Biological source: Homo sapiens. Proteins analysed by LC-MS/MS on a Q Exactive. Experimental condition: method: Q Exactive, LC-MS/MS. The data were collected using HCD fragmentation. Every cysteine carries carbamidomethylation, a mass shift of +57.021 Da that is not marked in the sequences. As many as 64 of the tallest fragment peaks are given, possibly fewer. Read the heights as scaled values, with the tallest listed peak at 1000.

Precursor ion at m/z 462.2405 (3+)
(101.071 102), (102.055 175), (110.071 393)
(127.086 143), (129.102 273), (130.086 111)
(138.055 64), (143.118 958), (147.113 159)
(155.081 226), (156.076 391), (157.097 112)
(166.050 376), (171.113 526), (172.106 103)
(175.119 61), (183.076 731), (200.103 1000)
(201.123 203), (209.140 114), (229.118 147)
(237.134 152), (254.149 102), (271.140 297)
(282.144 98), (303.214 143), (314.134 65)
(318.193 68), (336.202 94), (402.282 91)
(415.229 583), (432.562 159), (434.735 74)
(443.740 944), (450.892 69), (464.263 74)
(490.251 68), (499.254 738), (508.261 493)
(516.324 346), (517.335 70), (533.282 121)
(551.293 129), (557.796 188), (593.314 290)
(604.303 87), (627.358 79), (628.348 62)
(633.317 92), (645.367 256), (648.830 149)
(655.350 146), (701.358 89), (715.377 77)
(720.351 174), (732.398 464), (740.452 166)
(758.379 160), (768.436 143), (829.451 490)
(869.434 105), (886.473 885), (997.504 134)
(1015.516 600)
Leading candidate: AQAVEGPSENVRK - 0.90
Modified residues: none; Chemical formula: C57H97N19O21; Calculated monoisotopic mass: 1383.7106 Da; Explained intensity: 76%; Bond coverage: 11 of 12; Species: Homo sapiens; Precursor neutral mass: 1383.700 Da; Residues whose order the peaks leave open: A1-Q2
Annotation:
- 147.113: y1
- 303.214: y2
- 402.282: y3
- 516.324: y4
- 645.367: y5
- 732.398: y6
- 829.451: y7
- 415.229: y7 2+
- 886.473: y8
- 443.740: y8 2+
- 1015.516: y9
- 508.261: y9 2+
- 557.796: y10 2+
- 593.314: y11 2+
- 200.103: b2
- 271.140: b3
- 499.254: b5
- 129.102: y1-H2O
- 130.086: y1-NH3
- 627.358: y5-H2O
- 715.377: y6-NH3
- 434.735: y8-H2O 2+
- 997.504: y9-H2O
- 648.830: y12-NH3 2+
- 183.076: b2-NH3
- 172.106: a2
- 127.086: internal GP-CO
- 143.118: internal AV-CO
- 155.081: internal GP
- 171.113: internal AV
- 201.123: internal VE-CO
- 229.118: internal VE
- 314.134: internal PSE
- 101.071: imm Q
- 102.055: imm E